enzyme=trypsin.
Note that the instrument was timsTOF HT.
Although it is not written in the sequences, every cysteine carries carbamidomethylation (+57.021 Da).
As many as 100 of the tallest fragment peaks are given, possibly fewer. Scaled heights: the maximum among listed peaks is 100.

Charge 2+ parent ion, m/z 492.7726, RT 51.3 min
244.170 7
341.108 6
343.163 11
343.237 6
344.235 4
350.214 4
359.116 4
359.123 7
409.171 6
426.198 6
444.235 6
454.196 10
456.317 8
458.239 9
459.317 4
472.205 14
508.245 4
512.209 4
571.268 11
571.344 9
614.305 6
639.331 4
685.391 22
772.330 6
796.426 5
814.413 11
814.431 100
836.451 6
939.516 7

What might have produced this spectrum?
#1 GIENDLVPK, near certain

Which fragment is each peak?
244.170 y(2), 341.108 int(END-18), 343.163 int(NDL), 343.237 y(3), 359.123 int(END), 456.317 y(4), 472.205 int(IEND), 512.209 b(5)-17, 571.344 y(5), 685.391 y(6), 796.426 y(7)-18, 814.431 y(7)